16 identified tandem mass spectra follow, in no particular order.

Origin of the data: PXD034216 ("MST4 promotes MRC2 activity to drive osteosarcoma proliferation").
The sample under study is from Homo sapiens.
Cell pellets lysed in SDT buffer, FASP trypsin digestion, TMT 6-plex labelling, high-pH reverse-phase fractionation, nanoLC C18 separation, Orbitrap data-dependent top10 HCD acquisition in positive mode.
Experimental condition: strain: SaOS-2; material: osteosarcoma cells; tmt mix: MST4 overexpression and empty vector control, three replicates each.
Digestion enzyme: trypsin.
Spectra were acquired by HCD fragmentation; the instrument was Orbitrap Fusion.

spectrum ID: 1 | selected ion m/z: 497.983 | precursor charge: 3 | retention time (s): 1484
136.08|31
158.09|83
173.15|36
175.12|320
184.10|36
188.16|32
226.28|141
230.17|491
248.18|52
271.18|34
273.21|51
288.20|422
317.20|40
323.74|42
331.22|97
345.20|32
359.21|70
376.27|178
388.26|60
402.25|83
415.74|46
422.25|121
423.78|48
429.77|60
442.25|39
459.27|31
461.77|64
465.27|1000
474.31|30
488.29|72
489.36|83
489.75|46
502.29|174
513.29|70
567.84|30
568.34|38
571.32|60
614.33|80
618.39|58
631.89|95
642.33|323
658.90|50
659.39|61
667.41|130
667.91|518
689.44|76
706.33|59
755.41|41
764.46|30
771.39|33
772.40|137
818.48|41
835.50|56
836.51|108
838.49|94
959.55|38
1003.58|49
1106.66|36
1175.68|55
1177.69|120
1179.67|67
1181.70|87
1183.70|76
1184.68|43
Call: (+229.16)-SK(+229.16)EAEIK(+229.16), strong, 90%
Chemical formula: C58[13C]12H121N12[15N]3O19
Calculated monoisotopic mass: 1490.9277 Da
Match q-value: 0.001
Assignments: 376.27 (y(1) +K(+229.16)); 489.36 (y(2) +I); 618.39 (y(3) +E); 689.44 (y(4) +A); 818.48 (y(5) +E); 317.20 (b(1) +(+229.16)-S); 402.25 (b(3)++ +K(+229.16)E); 1003.58 (b(5) +AE); 502.29 (b(5)++); 230.17 (tag ion)

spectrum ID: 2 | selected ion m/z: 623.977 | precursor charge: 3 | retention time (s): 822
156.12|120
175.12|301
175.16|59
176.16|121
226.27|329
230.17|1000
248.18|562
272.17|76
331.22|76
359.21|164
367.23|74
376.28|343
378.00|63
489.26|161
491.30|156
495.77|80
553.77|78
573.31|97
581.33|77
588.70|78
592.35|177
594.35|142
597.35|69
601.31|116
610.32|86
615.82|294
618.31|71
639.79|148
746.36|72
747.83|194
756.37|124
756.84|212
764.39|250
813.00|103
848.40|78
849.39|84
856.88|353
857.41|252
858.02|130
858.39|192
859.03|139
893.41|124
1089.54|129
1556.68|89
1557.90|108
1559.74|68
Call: (+229.16)-EGSSSSEGRGDTDK(+229.16), strong, 90%
Chemical formula: C68[13C]8H126N20[15N]2O32
Calculated monoisotopic mass: 1868.9118 Da
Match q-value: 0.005
Assignments: 376.28 (y(1) +K(+229.16)); 491.30 (y(2) +D); 592.35 (y(3) +T); 764.39 (y(5) +GD); 489.26 (y(7)++ +GR); 756.37 (y(13)++); 359.21 (b(1) +(+229.16)-E); 893.41 (b(7)); 553.77 (b(9)++ +GR); 639.79 (b(11)++ +GD); 747.83 (b(13)++ +TD); 1089.54 (y(8)-NH3); 746.36 (b(6)-H2O); 331.22 (a(1)); 618.31 (parent-NH3+++); 230.17 (tag ion)

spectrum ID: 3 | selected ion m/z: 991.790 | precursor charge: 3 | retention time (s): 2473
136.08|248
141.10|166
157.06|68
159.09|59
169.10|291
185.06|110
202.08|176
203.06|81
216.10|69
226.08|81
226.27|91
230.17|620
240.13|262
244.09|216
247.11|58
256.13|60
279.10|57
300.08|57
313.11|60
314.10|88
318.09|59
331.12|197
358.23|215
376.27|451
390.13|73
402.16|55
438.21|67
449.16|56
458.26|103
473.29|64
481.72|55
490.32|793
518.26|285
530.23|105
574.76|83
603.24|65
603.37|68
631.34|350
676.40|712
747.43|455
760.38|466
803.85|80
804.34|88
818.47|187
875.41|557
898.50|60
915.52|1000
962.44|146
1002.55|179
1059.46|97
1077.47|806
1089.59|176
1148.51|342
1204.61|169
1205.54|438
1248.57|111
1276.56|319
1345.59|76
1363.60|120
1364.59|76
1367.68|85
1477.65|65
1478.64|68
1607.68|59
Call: (+229.16)-QC(+57.02)LEDSDAGASNEYDSSPAAWNK(+229.16), very strong, 99%
Chemical formula: C119[13C]8H191N31[15N]2O47S
Calculated monoisotopic mass: 2972.3500 Da
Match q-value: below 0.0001
Assignments: 376.27 (y(1) +K(+229.16)); 490.32 (y(2) +N); 676.40 (y(3) +W); 747.43 (y(4) +A); 818.47 (y(5) +A); 915.52 (y(6) +P); 458.26 (y(6)++); 1002.55 (y(7) +S); 1089.59 (y(8) +S); 1204.61 (y(9) +D); 1367.68 (y(10) +Y); 358.23 (b(1) +(+229.16)-Q); 518.26 (b(2) +C(+57.02)); 631.34 (b(3) +L); 760.38 (b(4) +E); 875.41 (b(5) +D); 962.44 (b(6) +S); 1077.47 (b(7) +D); 1148.51 (b(8) +A); 1205.54 (b(9) +G); 1276.56 (b(10) +A); 1363.60 (b(11) +S); 1477.65 (b(12) +N); 473.29 (y(2)-NH3); 898.50 (y(6)-NH3); 1059.46 (b(7)-H2O); 1345.59 (b(11)-H2O); 1248.57 (a(10)); 141.10 (int PA-CO); 169.10 (int PA); 185.06 (int DS-H2O); 202.08 (int SN); 203.06 (int DS); 216.10 (int GAS); 226.08 (int NE-H2O); 240.13 (int PAA); 244.09 (int NE); 256.13 (int SPA); 279.10 (int YD); 300.08 (int DSD-H2O); 313.11 (int SNE-H2O); 318.09 (int DSD); 331.12 (int SNE); 402.16 (int ASNE); 136.08 (Imm-Y); 159.09 (Imm-W); 230.17 (tag ion); 1478.64 (b(12) isotope)

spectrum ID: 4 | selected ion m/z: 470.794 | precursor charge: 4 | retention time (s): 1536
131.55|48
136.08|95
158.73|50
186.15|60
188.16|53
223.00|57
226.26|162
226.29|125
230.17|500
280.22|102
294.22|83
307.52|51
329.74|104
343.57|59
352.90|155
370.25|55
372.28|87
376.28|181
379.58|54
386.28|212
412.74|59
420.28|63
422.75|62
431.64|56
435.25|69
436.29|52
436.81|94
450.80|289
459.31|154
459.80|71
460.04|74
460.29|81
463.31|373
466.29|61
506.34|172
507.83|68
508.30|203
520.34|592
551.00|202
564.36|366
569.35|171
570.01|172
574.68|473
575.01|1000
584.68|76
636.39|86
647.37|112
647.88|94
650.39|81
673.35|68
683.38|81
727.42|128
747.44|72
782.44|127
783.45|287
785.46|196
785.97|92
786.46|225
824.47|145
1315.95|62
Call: (+229.16)-K(+229.16)ALERPYTSK(+229.16), very strong, 99%
Chemical formula: C77[13C]12H149N18[15N]3O22
Calculated monoisotopic mass: 1879.1500 Da
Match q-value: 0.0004
Assignments: 376.28 (y(1) +K(+229.16)); 463.31 (y(2) +S); 564.36 (y(3) +T); 727.42 (y(4) +Y); 824.47 (y(5) +P); 412.74 (y(5)++); 647.37 (y(9)++); 294.22 (b(1)++ +(+229.16)-K(+229.16)); 329.74 (b(2)++ +A); 386.28 (b(3)++ +L); 450.80 (b(4)++ +E); 352.90 (b(5)+++ +R); 520.34 (b(5)-NH3++); 650.39 (b(7)-NH3++); 466.29 (parent-H2O++++); 136.08 (Imm-Y); 230.17 (tag ion)

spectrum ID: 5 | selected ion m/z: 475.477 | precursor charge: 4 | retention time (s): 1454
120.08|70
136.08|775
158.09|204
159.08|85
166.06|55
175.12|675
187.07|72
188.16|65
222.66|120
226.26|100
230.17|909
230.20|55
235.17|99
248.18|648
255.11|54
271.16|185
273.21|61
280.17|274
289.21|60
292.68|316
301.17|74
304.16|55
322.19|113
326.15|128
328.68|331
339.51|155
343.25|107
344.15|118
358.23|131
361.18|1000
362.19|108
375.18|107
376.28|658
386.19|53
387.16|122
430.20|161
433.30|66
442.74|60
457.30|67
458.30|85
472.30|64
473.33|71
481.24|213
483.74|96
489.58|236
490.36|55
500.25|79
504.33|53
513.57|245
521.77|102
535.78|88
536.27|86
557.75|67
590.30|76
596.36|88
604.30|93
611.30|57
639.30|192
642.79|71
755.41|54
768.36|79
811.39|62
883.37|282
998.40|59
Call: (+229.16)-MDYEDDRLRDGER, very strong, 98%
Chemical formula: C74[13C]4H124N23[15N]O29S
Calculated monoisotopic mass: 1897.8791 Da
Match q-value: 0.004
Assignments: 175.12 (y(1) +R); 304.16 (y(2) +E); 361.18 (y(3) +G); 301.17 (y(7)+++); 339.51 (y(8)+++ +D); 639.30 (b(3) +(+229.16)-MDY); 883.37 (b(5) +ED); 998.40 (b(6) +D); 513.57 (b(10)+++); 158.09 (y(1)-NH3); 344.15 (y(3)-NH3); 442.74 (y(7)-NH3++); 500.25 (y(8)-NH3++); 611.30 (a(3)); 387.16 (int DDR); 136.08 (Imm-Y); 230.17 (tag ion)

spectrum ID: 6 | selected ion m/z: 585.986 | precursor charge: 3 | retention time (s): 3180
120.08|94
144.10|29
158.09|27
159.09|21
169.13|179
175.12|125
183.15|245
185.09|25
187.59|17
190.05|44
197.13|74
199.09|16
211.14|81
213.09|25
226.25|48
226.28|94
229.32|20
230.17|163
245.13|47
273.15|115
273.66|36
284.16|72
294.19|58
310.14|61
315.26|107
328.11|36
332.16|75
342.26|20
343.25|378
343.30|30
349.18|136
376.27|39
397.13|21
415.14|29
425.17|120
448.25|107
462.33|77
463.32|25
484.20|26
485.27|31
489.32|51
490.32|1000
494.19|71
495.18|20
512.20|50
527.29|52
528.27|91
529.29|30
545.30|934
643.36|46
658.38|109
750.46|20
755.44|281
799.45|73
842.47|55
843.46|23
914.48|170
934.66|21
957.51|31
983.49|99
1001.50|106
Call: (+229.16)-LFPPDDSPLPVSSR, very strong, 99%
Chemical formula: C77[13C]4H127N18[15N]O24
Calculated monoisotopic mass: 1754.9406 Da
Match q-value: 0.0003
Assignments: 175.12 (y(1) +R); 349.18 (y(3) +SS); 448.25 (y(4) +V); 545.30 (y(5) +P); 273.15 (y(5)++); 658.38 (y(6) +L); 755.44 (y(7) +P); 842.47 (y(8) +S); 957.51 (y(9) +D); 343.25 (b(1) +(+229.16)-L); 490.32 (b(2) +F); 799.45 (b(5) +PPD); 914.48 (b(6) +D); 1001.50 (b(7) +S); 158.09 (y(1)-NH3); 245.13 (y(2)-NH3); 332.16 (y(3)-NH3); 527.29 (y(5)-H2O); 528.27 (y(5)-NH3); 983.49 (b(7)-H2O); 315.26 (a(1)); 462.33 (a(2)); 169.13 (int PV-CO); 183.15 (int PL-CO); 185.09 (int SP); 197.13 (int PV); 211.14 (int PL); 213.09 (int PD); 284.16 (int PVS); 310.14 (int PPD); 328.11 (int PDD); 415.14 (int PDDS); 425.17 (int PPDD); 512.20 (int PPDDS); 120.08 (Imm-F); 230.17 (tag ion)

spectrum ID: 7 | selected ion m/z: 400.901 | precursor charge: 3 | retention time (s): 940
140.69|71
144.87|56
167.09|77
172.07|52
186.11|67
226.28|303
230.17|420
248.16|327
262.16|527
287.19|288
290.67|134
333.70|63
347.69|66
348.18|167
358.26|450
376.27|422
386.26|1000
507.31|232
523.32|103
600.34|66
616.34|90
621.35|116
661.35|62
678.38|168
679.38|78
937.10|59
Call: (+229.16)-GVHGNMK(+229.16), very strong, 99%
Chemical formula: C46[13C]8H91N13[15N]2O13S
Calculated monoisotopic mass: 1199.6851 Da
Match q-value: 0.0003
Assignments: 376.27 (y(1) +K(+229.16)); 507.31 (y(2) +M); 621.35 (y(3) +N); 678.38 (y(4) +G); 287.19 (b(1) +(+229.16)-G); 386.26 (b(2) +V); 523.32 (b(3) +H); 262.16 (b(3)++); 290.67 (b(4)++ +G); 347.69 (b(5)++ +N); 661.35 (y(4)-NH3); 358.26 (a(2)); 172.07 (int GN); 230.17 (tag ion)

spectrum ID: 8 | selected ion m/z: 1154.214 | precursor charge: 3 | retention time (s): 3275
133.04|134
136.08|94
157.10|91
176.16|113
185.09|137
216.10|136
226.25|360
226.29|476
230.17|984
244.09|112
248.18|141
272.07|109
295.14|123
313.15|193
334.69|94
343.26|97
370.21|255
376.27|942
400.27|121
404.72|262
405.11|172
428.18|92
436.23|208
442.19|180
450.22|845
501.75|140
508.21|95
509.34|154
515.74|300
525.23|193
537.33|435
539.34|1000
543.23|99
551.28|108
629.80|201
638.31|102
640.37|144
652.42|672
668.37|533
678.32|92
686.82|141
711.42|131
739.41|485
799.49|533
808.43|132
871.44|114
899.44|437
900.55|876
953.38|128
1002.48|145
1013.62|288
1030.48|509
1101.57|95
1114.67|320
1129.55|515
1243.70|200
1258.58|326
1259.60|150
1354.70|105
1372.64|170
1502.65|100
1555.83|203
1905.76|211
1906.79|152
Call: (+229.16)-LGHMAC(+57.02)MVENEC(+57.02)EDPSQETITFLYK(+229.16), very strong, 99%
Chemical formula: C143[13C]8H236N34[15N]2O48S4
Calculated monoisotopic mass: 3459.6225 Da
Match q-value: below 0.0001
Assignments: 376.27 (y(1) +K(+229.16)); 539.34 (y(2) +Y); 652.42 (y(3) +L); 799.49 (y(4) +F); 900.55 (y(5) +T); 1013.62 (y(6) +I); 1114.67 (y(7) +T); 1243.70 (y(8) +E); 1555.83 (y(11) +PSQ); 343.26 (b(1) +(+229.16)-L); 400.27 (b(2) +G); 537.33 (b(3) +H); 668.37 (b(4) +M); 334.69 (b(4)++); 739.41 (b(5) +A); 370.21 (b(5)++); 899.44 (b(6) +C(+57.02)); 450.22 (b(6)++); 1030.48 (b(7) +M); 515.74 (b(7)++); 1129.55 (b(8) +V); 1258.58 (b(9) +E); 629.80 (b(9)++); 1372.64 (b(10) +N); 686.82 (b(10)++); 1905.76 (b(14)); 953.38 (b(14)++); 678.32 (b(10)-NH3++); 509.34 (a(3)); 711.42 (a(5)); 1002.48 (a(7)); 157.10 (int PS-CO); 185.09 (int PS); 216.10 (int SQ); 244.09 (int EN); 295.14 (int PSQ-H2O); 313.15 (int PSQ); 405.11 (int C(+57.02)ED); 428.18 (int DPSQ); 442.19 (int PSQE); 543.23 (int PSQET); 133.04 (Imm-C(cam)); 136.08 (Imm-Y); 230.17 (tag ion)

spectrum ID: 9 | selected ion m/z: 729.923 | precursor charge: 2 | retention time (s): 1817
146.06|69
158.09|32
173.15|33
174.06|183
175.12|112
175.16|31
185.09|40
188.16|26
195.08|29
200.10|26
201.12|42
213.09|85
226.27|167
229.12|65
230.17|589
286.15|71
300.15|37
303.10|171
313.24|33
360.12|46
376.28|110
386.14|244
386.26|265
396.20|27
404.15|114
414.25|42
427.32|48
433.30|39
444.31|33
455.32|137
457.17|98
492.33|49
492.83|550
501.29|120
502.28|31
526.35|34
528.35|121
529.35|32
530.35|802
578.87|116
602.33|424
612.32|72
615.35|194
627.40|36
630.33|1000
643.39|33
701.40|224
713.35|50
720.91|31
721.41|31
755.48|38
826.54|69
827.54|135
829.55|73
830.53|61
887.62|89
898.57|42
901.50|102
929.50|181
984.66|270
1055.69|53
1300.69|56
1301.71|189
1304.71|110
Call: (+42.01)-METAPK(+229.16)PGK(+229.16), very strong, 99%
Chemical formula: C59[13C]8H113N13[15N]2O18S
Calculated monoisotopic mass: 1457.8318 Da
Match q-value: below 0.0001
Assignments: 376.28 (y(1) +K(+229.16)); 433.30 (y(2) +G); 530.35 (y(3) +P); 887.62 (y(4) +K(+229.16)); 444.31 (y(4)++); 984.66 (y(5) +P); 492.83 (y(5)++); 1055.69 (y(6) +A); 528.35 (y(6)++); 578.87 (y(7)++ +T); 643.39 (y(8)++ +E); 174.06 (b(1) +(+42.01)-M); 303.10 (b(2) +E); 404.15 (b(3) +T); 929.50 (b(6) +APK(+229.16)); 386.14 (b(3)-H2O); 457.17 (b(4)-H2O); 146.06 (a(1)); 901.50 (a(6)); 720.91 (parent-H2O++); 721.41 (parent-NH3++); 526.35 (int APK(+229.16)); 230.17 (tag ion)

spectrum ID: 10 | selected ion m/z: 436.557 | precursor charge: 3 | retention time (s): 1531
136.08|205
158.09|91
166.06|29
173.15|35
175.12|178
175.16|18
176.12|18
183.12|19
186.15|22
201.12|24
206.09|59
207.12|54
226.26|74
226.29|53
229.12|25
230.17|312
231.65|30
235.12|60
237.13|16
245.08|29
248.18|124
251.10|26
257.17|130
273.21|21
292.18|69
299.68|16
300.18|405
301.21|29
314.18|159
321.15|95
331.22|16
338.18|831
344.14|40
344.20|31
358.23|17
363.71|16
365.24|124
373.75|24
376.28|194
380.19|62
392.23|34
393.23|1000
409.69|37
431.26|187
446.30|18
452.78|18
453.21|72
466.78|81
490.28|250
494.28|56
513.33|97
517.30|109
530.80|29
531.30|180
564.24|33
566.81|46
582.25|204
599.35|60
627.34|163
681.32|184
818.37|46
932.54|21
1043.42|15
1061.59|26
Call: (+229.16)-YPHVEDYR, very strong, 99%
Chemical formula: C57[13C]4H87N14[15N]O17
Calculated monoisotopic mass: 1306.6509 Da
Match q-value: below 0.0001
Assignments: 175.12 (y(1) +R); 338.18 (y(2) +Y); 453.21 (y(3) +D); 582.25 (y(4) +E); 681.32 (y(5) +V); 818.37 (y(6) +H); 409.69 (y(6)++); 393.23 (b(1) +(+229.16)-Y); 490.28 (b(2) +P); 627.34 (b(3) +H); 314.18 (b(3)++); 363.71 (b(4)++ +V); 158.09 (y(1)-NH3); 321.15 (y(2)-NH3); 564.24 (y(4)-H2O); 365.24 (a(1)); 599.35 (a(3)); 201.12 (int VE-CO); 207.12 (int PH-CO); 229.12 (int VE); 235.12 (int PH); 237.13 (int HV); 245.08 (int ED); 344.14 (int VED); 136.08 (Imm-Y); 230.17 (tag ion)

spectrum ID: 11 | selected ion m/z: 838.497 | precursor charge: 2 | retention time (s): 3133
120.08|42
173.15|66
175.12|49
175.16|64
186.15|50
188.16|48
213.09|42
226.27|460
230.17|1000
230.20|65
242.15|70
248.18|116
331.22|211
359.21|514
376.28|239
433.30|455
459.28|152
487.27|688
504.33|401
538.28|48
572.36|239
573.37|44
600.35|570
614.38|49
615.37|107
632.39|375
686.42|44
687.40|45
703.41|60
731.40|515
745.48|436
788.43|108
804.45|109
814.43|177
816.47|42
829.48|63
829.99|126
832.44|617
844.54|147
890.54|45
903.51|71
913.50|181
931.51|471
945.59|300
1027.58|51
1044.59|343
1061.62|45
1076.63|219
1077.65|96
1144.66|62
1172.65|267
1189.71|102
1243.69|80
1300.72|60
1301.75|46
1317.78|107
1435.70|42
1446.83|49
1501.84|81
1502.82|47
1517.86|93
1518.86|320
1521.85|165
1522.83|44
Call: (+229.16)-EQLMTVLQAGK(+229.16), very strong, 99%
Chemical formula: C68[13C]8H132N16[15N]2O21S
Calculated monoisotopic mass: 1674.9744 Da
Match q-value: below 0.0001
Assignments: 376.28 (y(1) +K(+229.16)); 433.30 (y(2) +G); 504.33 (y(3) +A); 632.39 (y(4) +Q); 745.48 (y(5) +L); 844.54 (y(6) +V); 945.59 (y(7) +T); 1076.63 (y(8) +M); 1189.71 (y(9) +L); 1317.78 (y(10) +Q); 359.21 (b(1) +(+229.16)-E); 487.27 (b(2) +Q); 600.35 (b(3) +L); 731.40 (b(4) +M); 832.44 (b(5) +T); 931.51 (b(6) +V); 1044.59 (b(7) +L); 1172.65 (b(8) +Q); 1243.69 (b(9) +A); 1300.72 (b(10) +G); 614.38 (y(4)-H2O); 615.37 (y(4)-NH3); 814.43 (b(5)-H2O); 913.50 (b(6)-H2O); 1027.58 (b(7)-NH3); 331.22 (a(1)); 459.28 (a(2)); 572.36 (a(3)); 804.45 (a(5)); 903.51 (a(6)); 1144.66 (a(8)); 829.48 (parent-H2O++); 829.99 (parent-NH3++); 242.15 (int QL); 230.17 (tag ion)

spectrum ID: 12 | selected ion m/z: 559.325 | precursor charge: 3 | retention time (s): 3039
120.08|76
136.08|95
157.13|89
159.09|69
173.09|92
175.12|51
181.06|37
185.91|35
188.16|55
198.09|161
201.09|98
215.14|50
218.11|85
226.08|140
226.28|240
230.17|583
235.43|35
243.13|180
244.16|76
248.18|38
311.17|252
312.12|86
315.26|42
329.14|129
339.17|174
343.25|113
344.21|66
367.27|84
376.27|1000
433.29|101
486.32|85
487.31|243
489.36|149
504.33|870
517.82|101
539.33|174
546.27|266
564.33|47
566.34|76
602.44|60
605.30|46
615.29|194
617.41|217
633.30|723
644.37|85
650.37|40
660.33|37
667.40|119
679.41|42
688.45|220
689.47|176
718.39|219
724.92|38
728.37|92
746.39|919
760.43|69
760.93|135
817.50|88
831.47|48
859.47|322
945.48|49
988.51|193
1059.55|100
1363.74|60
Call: (+229.16)-NSDSILEAIQK(+229.16), very strong, 99%
Chemical formula: C67[13C]8H128N16[15N]2O24
Calculated monoisotopic mass: 1674.9558 Da
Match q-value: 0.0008
Assignments: 376.27 (y(1) +K(+229.16)); 504.33 (y(2) +Q); 617.41 (y(3) +I); 688.45 (y(4) +A); 817.50 (y(5) +E); 344.21 (b(1) +(+229.16)-N); 546.27 (b(3) +SD); 633.30 (b(4) +S); 746.39 (b(5) +I); 859.47 (b(6) +L); 988.51 (b(7) +E); 1059.55 (b(8) +A); 486.32 (y(2)-H2O); 487.31 (y(2)-NH3); 244.16 (y(2)-NH3++); 615.29 (b(4)-H2O); 728.37 (b(5)-H2O); 718.39 (a(5)); 831.47 (a(6)); 173.09 (int EA-CO); 201.09 (int EA); 215.14 (int LE-CO); 243.13 (int LE); 230.17 (tag ion)

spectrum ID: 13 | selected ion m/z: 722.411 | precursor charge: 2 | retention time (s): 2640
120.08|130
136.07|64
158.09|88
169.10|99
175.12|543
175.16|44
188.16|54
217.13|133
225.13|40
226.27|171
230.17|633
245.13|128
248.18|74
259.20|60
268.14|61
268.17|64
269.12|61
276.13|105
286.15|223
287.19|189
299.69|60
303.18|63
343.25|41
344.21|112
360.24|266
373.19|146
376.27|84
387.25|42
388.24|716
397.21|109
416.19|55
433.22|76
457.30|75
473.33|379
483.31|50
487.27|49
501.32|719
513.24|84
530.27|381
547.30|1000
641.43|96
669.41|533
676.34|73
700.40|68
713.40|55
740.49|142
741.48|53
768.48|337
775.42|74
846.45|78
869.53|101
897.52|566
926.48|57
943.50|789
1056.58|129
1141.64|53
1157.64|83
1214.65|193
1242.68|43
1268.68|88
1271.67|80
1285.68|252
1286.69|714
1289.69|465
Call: (+229.16)-GTLPAVEPFQR, very strong, 99%
Chemical formula: C63[13C]4H107N16[15N]O18
Calculated monoisotopic mass: 1442.8085 Da
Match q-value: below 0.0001
Assignments: 175.12 (y(1) +R); 303.18 (y(2) +Q); 547.30 (y(4) +PF); 676.34 (y(5) +E); 775.42 (y(6) +V); 846.45 (y(7) +A); 943.50 (y(8) +P); 1056.58 (y(9) +L); 1157.64 (y(10) +T); 287.19 (b(1) +(+229.16)-G); 388.24 (b(2) +T); 501.32 (b(3) +L); 669.41 (b(5) +PA); 768.48 (b(6) +V); 897.52 (b(7) +E); 1141.64 (b(9) +PF); 158.09 (y(1)-NH3); 286.15 (y(2)-NH3); 433.22 (y(3)-NH3); 530.27 (y(4)-NH3); 926.48 (y(8)-NH3); 483.31 (b(3)-H2O); 259.20 (a(1)); 360.24 (a(2)); 473.33 (a(3)); 740.49 (a(6)); 713.40 (parent-H2O++); 169.10 (int PA); 217.13 (int PF-CO); 245.13 (int PF); 268.17 (int PAV); 276.13 (int FQ); 373.19 (int PFQ); 397.21 (int PAVE); 120.08 (Imm-F); 230.17 (tag ion)

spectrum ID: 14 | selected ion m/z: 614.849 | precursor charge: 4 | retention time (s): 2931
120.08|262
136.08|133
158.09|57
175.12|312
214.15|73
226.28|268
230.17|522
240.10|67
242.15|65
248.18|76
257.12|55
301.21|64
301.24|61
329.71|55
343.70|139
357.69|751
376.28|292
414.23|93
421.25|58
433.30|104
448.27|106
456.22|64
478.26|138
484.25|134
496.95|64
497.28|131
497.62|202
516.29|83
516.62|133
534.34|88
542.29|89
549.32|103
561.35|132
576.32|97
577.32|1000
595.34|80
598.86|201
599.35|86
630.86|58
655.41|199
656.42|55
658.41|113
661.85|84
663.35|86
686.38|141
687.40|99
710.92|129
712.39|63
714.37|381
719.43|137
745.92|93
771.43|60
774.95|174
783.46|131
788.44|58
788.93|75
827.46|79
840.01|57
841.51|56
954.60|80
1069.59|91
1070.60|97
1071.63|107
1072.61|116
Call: (+229.16)-AFEHLQQLELIK(+229.16)PM(+15.99)ER, very strong, 99%
Chemical formula: C105[13C]8H184N26[15N]2O30S
Calculated monoisotopic mass: 2455.3663 Da
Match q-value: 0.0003
Assignments: 175.12 (y(1) +R); 630.86 (y(8)++); 687.40 (y(9)++ +L); 301.21 (b(1) +(+229.16)-A); 448.27 (b(2) +F); 577.32 (b(3) +E); 714.37 (b(4) +H); 357.69 (b(4)++); 827.46 (b(5) +L); 414.23 (b(5)++); 478.26 (b(6)++ +Q); 542.29 (b(7)++ +Q); 663.35 (b(9)++ +LE); 158.09 (y(1)-NH3); 484.25 (y(4)-CH4SO); 841.51 (y(5)-CH4SO); 655.41 (y(9)-CH4SO++); 549.32 (a(3)); 686.38 (a(4)); 214.15 (int LQ-CO); 242.15 (int LQ); 257.12 (int QQ); 120.08 (Imm-F); 230.17 (tag ion)

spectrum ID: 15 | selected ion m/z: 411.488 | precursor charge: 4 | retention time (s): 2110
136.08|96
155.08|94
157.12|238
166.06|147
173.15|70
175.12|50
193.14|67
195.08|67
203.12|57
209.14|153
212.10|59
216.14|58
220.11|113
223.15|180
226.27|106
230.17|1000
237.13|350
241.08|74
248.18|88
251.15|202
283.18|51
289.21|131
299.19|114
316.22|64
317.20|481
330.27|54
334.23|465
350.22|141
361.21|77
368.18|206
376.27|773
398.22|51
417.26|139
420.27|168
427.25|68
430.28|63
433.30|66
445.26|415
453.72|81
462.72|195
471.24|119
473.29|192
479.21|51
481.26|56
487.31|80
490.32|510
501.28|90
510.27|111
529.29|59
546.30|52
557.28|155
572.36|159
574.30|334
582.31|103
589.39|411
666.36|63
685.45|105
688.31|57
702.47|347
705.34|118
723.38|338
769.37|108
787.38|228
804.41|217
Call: (+229.16)-SQEMVHLVNK(+229.16), very strong, 99%
Chemical formula: C66[13C]8H125N17[15N]2O20S
Calculated monoisotopic mass: 1641.9278 Da
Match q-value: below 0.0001
Assignments: 376.27 (y(1) +K(+229.16)); 490.32 (y(2) +N); 589.39 (y(3) +V); 702.47 (y(4) +L); 420.27 (y(5)++ +H); 317.20 (b(1) +(+229.16)-S); 445.26 (b(2) +Q); 574.30 (b(3) +E); 705.34 (b(4) +M); 804.41 (b(5) +V); 471.24 (b(6)++ +H); 473.29 (y(2)-NH3); 572.36 (y(3)-NH3); 685.45 (y(4)-NH3); 427.25 (b(2)-H2O); 557.28 (b(3)-NH3); 688.31 (b(4)-NH3); 787.38 (b(5)-NH3); 462.72 (b(6)-NH3++); 289.21 (a(1)); 417.26 (a(2)); 209.14 (int VH-CO); 223.15 (int HL-CO); 237.13 (int VH); 251.15 (int HL); 350.22 (int VHL); 368.18 (int MVH); 481.26 (int MVHL); 230.17 (tag ion)

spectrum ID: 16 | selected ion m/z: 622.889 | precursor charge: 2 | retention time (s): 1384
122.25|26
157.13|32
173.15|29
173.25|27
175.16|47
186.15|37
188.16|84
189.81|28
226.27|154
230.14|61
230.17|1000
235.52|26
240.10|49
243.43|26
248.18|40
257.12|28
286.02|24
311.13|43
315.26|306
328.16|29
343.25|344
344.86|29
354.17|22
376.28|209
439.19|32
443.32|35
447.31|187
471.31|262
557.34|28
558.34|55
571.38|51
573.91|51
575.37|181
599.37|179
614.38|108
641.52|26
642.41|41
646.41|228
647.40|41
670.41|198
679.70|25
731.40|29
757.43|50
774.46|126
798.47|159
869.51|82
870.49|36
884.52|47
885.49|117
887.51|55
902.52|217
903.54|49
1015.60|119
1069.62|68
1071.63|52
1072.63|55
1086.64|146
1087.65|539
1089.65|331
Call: (+229.16)-IQQAQAK(+229.16), very strong, 99%
Chemical formula: C49[13C]8H99N13[15N]2O15
Calculated monoisotopic mass: 1243.7654 Da
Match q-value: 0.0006
Assignments: 376.28 (y(1) +K(+229.16)); 447.31 (y(2) +A); 575.37 (y(3) +Q); 646.41 (y(4) +A); 774.46 (y(5) +Q); 902.52 (y(6) +Q); 343.25 (b(1) +(+229.16)-I); 471.31 (b(2) +Q); 599.37 (b(3) +Q); 670.41 (b(4) +A); 798.47 (b(5) +Q); 869.51 (b(6) +A); 558.34 (y(3)-NH3); 757.43 (y(5)-NH3); 885.49 (y(6)-NH3); 315.26 (a(1)); 443.32 (a(2)); 571.38 (a(3)); 642.41 (a(4)); 614.38 (parent-NH3++); 257.12 (int QQ); 328.16 (int QQA); 230.17 (tag ion)